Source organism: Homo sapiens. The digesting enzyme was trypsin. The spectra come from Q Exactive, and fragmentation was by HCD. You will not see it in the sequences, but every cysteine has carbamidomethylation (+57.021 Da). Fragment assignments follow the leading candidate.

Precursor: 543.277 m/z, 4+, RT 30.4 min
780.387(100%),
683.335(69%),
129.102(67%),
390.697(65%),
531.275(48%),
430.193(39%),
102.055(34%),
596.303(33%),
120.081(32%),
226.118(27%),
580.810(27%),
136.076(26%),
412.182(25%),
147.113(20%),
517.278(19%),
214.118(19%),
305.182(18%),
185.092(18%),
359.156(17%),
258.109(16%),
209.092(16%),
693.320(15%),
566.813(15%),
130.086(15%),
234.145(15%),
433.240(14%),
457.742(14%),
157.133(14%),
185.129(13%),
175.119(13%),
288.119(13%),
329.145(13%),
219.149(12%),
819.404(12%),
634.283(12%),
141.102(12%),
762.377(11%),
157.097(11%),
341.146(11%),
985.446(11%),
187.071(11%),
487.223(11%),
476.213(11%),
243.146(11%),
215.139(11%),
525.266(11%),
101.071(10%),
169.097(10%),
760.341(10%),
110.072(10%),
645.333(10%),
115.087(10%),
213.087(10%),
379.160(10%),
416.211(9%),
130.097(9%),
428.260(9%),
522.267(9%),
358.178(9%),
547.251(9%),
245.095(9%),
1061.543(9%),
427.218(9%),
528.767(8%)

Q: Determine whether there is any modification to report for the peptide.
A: Yes. Present: oxidation on M6.

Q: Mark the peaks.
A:
m/z 101.071: immonium Q
m/z 102.055: immonium E
m/z 120.081: immonium F
m/z 129.102: y1-H2O
m/z 130.086: y1-NH3
m/z 136.076: immonium Y
m/z 147.113: y1
m/z 157.097: internal PS-CO
m/z 185.092: internal PS
m/z 226.118: b2-NH3
m/z 234.145: y2
m/z 243.146: b2
m/z 245.095: internal PM(ox)
m/z 305.182: y3
m/z 358.178: internal PM(ox)L
m/z 379.160: internal SYQ
m/z 390.697: y7(2+)
m/z 416.211: y4-NH3
m/z 427.218: internal VETP
m/z 428.260: b4
m/z 433.240: y4
m/z 457.742: b8(2+)
m/z 476.213: internal PSYQ
m/z 487.223: internal PM(ox)LE
m/z 522.267: b9-H2O(2+)
m/z 531.275: b9(2+)
m/z 547.251: internal PSYQA
m/z 580.810: b10(2+)
m/z 596.303: y5
m/z 634.283: internal PSYQAS
m/z 645.333: b11(2+)
m/z 683.335: y6
m/z 762.377: y7-H2O
m/z 780.387: y7
m/z 1061.543: b9

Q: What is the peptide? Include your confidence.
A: NKGKPM(ox)LEFVETPSYQASK
ID confidence: near certain, 99%

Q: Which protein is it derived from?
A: Nebulette (NEBL, O76041), residues 346 to 364.

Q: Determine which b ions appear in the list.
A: b2, b4, b8, b9, b10 and b11.

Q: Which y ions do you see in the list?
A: y1, y2, y3, y4, y5, y6 and y7.

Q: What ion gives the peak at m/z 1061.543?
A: The ion b9 gives the peak at m/z 1061.543; it corresponds to the first 9 residues (NKGKPMLEF), charge 1+.